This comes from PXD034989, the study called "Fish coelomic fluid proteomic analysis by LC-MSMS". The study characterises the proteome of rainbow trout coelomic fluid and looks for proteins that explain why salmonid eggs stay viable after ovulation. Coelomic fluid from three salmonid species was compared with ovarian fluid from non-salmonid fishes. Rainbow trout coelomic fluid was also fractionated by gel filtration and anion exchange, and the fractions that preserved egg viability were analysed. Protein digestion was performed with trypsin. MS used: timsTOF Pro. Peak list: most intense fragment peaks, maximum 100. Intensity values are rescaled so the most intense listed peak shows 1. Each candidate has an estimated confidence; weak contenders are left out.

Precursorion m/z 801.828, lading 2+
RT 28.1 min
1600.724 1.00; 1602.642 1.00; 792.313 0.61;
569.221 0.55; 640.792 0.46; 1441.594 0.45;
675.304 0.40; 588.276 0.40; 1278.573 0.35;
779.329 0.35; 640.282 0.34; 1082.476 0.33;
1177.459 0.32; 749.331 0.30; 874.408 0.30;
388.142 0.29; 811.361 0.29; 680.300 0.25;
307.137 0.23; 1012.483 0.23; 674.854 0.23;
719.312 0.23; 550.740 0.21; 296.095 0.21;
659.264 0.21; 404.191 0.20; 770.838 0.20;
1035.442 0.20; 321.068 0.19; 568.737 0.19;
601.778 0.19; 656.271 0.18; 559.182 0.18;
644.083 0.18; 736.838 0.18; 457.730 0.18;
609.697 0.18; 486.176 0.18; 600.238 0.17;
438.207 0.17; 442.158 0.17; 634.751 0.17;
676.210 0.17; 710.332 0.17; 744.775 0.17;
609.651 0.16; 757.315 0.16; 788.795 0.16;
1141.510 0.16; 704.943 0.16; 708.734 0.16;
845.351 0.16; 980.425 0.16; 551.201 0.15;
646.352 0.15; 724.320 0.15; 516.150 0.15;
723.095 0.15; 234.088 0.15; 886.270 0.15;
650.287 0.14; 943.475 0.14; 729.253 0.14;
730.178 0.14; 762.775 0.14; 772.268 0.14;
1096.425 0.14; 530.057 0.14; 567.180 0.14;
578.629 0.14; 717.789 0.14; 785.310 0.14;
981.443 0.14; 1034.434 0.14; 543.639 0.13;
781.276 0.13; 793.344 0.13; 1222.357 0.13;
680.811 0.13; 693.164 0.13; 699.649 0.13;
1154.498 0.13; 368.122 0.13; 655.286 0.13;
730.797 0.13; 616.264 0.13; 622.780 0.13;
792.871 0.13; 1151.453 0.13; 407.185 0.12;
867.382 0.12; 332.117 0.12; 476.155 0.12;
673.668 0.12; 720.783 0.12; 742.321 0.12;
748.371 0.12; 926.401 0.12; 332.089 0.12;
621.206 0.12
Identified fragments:
y2 307.137
y3 404.191
b5-H2O 551.201
b5 569.221
y5 588.276
y6 675.304
y12-NH3 2+ 680.300
b6 729.253
y8 874.408
y9 1034.434
precursor 1602.642
Rank 1: [-17.0265]-QDVNEC[+57.0215]AQSPSPC[+57.0215]K (90%)
Modifications: cyclisation to pyroglutamate on the N-terminus, carbamidomethylation on C6 and carbamidomethylation on C13
Formula: C63H99N19O26S2
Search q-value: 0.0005